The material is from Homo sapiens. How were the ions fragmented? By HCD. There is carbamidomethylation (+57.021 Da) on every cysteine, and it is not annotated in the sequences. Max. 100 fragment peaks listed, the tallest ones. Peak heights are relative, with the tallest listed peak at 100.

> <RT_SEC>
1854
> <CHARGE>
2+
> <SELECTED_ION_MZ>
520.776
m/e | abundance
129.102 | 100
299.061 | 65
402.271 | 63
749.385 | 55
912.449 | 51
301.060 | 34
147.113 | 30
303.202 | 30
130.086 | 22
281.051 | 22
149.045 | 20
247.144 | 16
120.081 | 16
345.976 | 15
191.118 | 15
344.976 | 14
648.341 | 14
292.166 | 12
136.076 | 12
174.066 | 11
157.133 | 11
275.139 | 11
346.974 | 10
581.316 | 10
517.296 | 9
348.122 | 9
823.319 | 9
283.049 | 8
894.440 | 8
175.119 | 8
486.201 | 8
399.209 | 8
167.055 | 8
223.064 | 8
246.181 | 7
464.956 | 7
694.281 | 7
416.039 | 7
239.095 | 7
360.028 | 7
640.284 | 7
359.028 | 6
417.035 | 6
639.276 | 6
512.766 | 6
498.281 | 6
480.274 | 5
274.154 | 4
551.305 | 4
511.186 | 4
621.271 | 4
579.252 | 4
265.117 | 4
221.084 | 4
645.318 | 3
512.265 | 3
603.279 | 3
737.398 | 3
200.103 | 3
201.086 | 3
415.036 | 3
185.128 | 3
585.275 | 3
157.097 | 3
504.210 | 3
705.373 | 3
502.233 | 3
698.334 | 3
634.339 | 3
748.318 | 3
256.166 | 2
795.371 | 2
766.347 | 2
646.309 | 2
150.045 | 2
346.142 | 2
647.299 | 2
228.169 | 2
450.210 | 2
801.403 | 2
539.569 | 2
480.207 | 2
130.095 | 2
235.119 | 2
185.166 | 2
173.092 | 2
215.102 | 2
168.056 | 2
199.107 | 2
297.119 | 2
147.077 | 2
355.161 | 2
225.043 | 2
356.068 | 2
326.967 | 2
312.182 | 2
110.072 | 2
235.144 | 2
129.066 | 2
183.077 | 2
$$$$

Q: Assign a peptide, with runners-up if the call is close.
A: KYTMDVGVK
Est. probability: 0.99

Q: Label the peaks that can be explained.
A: 147.113 [y1] | 246.181 [y2] | 303.202 [y3] | 402.271 [y4] | 517.296 [y5] | 648.341 [y6] | 749.385 [y7] | 912.449 [y8] | 292.166 [b2] | 639.276 [b5] | 795.371 [b7] | 894.440 [b8] | 129.102 [y1-18] | 130.086 [y1-17] | 228.169 [y2-18] | 274.154 [b2-18] | 275.139 [b2-17] | 621.271 [b5-18] | 512.265 [precursor-17^2] | 256.166 [int VGV] | 346.142 [int MDV] | 348.122 [int TMD] | 511.186 [int YTMD] | 136.076 [Y immonium]

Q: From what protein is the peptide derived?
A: Alpha-2,8-sialyltransferase 8E (ST8SIA5, O15466), residues 199 to 207.